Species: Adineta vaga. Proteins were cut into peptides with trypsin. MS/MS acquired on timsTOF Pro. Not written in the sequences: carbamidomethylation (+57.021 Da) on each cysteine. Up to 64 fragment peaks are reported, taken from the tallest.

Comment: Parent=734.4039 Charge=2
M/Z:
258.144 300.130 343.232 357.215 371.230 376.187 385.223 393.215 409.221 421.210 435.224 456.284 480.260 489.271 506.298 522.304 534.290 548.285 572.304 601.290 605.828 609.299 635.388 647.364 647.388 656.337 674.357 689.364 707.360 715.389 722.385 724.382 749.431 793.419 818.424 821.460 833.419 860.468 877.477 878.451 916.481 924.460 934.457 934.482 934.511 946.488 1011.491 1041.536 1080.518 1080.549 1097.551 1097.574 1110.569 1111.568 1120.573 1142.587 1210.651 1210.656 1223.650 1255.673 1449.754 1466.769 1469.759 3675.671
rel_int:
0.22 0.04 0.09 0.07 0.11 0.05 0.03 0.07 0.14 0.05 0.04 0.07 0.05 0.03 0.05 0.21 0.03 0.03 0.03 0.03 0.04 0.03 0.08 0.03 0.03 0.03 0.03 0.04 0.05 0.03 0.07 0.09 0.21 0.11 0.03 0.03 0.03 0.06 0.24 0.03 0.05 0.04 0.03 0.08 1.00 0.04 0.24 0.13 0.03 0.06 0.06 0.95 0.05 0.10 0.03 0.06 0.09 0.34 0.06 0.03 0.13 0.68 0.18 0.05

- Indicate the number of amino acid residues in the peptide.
  13 residues in total.

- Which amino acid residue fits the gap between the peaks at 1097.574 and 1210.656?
  It works out to 113.082, which fits leucine or isoleucine (L/I) (residue mass 113.084).

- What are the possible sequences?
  {"TGVIYGQNILSFR": "99%"}

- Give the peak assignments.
  258.144 is b3; 300.130 is internal-GQN; 343.232 is a4; 371.230 is b4; 409.221 is y3; 506.298 is a5; 522.304 is y4; 534.290 is b5; 605.828 is y10^2+; 635.388 is y5; 749.431 is y6; 833.419 is b8; 860.468 is y7-17; 934.511 is y8; 946.488 is b9; 1080.549 is y9-17; 1097.574 is y9; 1210.656 is y10

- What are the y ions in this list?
  y3, y4, y5, y6, y8, y9 and y10.

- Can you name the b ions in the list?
  b3, b4, b5, b8 and b9.

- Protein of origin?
  Cytosolic purine 5'-nucleotidase (BJG266_LOCUS25176, A0A814U6R4, Adineta steineri), residues 189 to 201 (other genes whose proteins hold it: 3).